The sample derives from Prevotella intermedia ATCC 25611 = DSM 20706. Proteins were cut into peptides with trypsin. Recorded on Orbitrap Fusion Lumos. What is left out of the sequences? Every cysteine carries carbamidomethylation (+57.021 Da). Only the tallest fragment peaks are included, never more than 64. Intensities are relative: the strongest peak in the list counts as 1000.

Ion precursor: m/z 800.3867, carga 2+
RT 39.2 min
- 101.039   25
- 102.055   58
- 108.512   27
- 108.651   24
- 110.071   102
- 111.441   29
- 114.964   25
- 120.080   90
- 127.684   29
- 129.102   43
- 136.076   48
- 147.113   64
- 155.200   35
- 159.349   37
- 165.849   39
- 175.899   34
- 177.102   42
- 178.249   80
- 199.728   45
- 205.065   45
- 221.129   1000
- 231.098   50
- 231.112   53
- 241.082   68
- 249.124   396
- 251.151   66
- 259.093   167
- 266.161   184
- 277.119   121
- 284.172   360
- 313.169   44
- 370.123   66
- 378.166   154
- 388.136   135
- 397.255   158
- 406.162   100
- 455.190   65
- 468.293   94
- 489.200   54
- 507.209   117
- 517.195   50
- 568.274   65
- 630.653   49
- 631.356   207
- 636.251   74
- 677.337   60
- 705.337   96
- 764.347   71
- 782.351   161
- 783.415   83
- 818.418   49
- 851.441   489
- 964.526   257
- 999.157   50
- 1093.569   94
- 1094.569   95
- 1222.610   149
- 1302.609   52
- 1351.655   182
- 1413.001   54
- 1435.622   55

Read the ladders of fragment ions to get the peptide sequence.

The 2+ precursor at m/z 800.3867 corresponds to a neutral mass of 1598.759 Da.

y series, read from the C-terminus, beginning at water plus a proton (19.018):
y1 147.113: +128.095 = K
y2 284.172: +137.059 = H
y3 397.255: +113.083 = L/I
y4 468.293: +71.038 = A
y5 631.356: +163.063 = Y
y7 851.441: +220.085 = a gap, perhaps G + Y
y8 964.526: +113.085 = L/I
y9 1093.569: +129.043 = E
y10 1222.610: +129.041 = E
y11 1351.655: +129.045 = E
Step from the final y ion to the whole peptide (MH+): 248.11 = a gap, perhaps F + T

b fragments, read from the N-terminus, starting with one proton (1.007):
b2 249.124: +248.117 = a gap, perhaps F + T
b3 378.166: +129.042 = E
b4 507.209: +129.043 = E
b5 636.251: +129.042 = E

From these steps alone: [248.117 Da]EEEL[220.085 Da]YALHK. L is written for L/I.

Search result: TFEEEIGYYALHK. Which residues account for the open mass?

248.117 Da is TF, whose residues add up to 248.116.
220.085 Da is GY, whose residues add up to 220.085.
The peptide's calculated mass is 1598.762 Da.

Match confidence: almost certain
Peak annotations: 102.06 is Imm-E, 110.07 is Imm-H, 120.08 is Imm-F, 129.10 is y1-H2O+, 136.08 is Imm-Y, 147.11 is y1+, 221.13 is a2+, 231.10 is int(EE-CO), 231.11 is b2-H2O+, 241.08 is int(EE-H2O), 249.12 is b2+, 251.15 is int(LH), 259.09 is int(EE), 266.16 is y2-H2O+, 277.12 is int(FE), 284.17 is y2+, 370.12 is int(EEE-H2O), 378.17 is b3+, 388.14 is int(EEE), 397.26 is y3+, 406.16 is int(FEE), 455.19 is int(GYYA), 468.29 is y4+, 489.20 is b4-H2O+, 507.21 is b4+, 631.36 is y5+, 636.25 is b5+, 851.44 is y7+, 964.53 is y8+, 1093.57 is y9+, 1094.57 is y9+ 13C, 1222.61 is y10+, 1351.66 is y11+